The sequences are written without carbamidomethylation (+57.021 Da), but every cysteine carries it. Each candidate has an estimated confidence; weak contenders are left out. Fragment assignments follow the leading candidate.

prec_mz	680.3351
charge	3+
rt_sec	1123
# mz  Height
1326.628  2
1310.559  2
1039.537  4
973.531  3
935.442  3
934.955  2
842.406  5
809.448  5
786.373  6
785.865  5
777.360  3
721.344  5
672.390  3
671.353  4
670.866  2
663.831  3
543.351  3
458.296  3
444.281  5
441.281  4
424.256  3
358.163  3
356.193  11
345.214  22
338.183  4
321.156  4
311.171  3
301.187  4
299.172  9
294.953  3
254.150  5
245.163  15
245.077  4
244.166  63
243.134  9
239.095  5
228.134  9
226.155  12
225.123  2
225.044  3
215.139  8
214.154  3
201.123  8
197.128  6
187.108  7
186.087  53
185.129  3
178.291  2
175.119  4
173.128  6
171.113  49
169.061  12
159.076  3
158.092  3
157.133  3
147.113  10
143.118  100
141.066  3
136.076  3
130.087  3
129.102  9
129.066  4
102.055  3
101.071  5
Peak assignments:
m/z 101.071: immonium Q
m/z 102.055: immonium E
m/z 129.102: y1-H2O
m/z 130.087: y1-NH3
m/z 141.066: int TG-H2O
m/z 143.118: a2
m/z 147.113: y1
m/z 158.092: int GQ-CO
m/z 159.076: int TG
m/z 171.113: b2
m/z 173.128: int VT-CO
m/z 186.087: int GQ
m/z 201.123: int VT
m/z 215.139: int IE-CO
m/z 225.123: int IE-H2O
m/z 226.155: y2-H2O
m/z 228.134: b3
m/z 243.134: int IE
m/z 244.166: y2
m/z 245.077: int ED
m/z 299.172: int IGQ
m/z 338.183: b4-H2O
m/z 345.214: y3
m/z 356.193: b4
m/z 358.163: int IED
m/z 444.281: y4
m/z 543.351: y5
m/z 663.831: y12^2
m/z 672.390: y6
m/z 721.344: y13^2
m/z 785.865: y14^2
m/z 786.373: y14^2 13C
m/z 809.448: y7
m/z 842.406: y15^2
m/z 934.955: y17^2
m/z 1039.537: y9
Shortlist: {"GIGQIEDTGETEHEVVTPK": "99%"}
Elemental formula: C86H139N23O34 | Error: -1.0 ppm | Bond coverage: 14 of 18 | Measured neutral mass: 2037.983 Da | Order not fixed by the main ion series: G1-I2, T8-E10, T11-E12

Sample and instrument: Source species: Xenopus laevis. Recorded for this sample: material: egg extract replicating chromatin; fraction: band 03. Digestion enzyme: trypsin. The mass spectrometer used for acquisition was Orbitrap Fusion Lumos.